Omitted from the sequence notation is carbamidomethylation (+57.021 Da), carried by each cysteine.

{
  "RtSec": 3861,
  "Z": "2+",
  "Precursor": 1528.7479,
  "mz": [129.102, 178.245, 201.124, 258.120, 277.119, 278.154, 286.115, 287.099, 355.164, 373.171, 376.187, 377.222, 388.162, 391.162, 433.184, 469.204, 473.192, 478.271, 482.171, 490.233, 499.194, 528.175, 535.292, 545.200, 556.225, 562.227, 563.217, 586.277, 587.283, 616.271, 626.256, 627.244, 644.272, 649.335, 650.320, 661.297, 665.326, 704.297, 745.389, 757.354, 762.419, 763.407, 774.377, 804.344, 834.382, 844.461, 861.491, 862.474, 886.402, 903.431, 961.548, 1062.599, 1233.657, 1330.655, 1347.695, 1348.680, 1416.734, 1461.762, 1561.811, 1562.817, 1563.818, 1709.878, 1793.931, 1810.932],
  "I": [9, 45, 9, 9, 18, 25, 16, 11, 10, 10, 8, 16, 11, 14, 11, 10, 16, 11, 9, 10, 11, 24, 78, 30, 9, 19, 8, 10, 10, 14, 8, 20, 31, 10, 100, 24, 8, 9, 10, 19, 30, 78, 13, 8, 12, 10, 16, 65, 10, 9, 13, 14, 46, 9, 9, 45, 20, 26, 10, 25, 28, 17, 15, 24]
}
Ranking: {"GNNFEVLEDDITFTIDGNTVVLNGTVMK isolated at M+1": "90%"}
Elemental formula: C133H211N33O47S
Intensity explained: 37%
Bond coverage: 14 of 27
Neutral mass: 3055.481 Da (M+1 peak)
Stretches of unproven order: G1-N3, D9-I15, D16-V20, M27-K28
Fragment matches: y1-H2O = 129.102; a3 = 258.120; y2 = 278.154; b3 = 286.115; internal-DGN = 287.099; internal-FEV = 376.187; y3 = 377.222; internal-NFE = 391.162; b4 = 433.184; internal-LEDD = 473.192; y4 = 478.271; internal-NFEV = 490.233; y5 = 535.292; b5-NH3 = 545.200; b5 = 562.227; b6-NH3 = 644.272; y6 = 649.335; b6 = 661.297; y7-NH3 = 745.389; b7-NH3 = 757.354; y7 = 762.419; b7 = 774.377; y8-NH3 = 844.461; y8 = 861.491; b8-NH3 = 886.402; b8 = 903.431; y13 = 1347.695

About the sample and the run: Origin (species): Prevotella intermedia ATCC 25611 = DSM 20706. The sample: strain: ATCC 25611. The protease used was trypsin. The mass spectrometer was Orbitrap Fusion Lumos.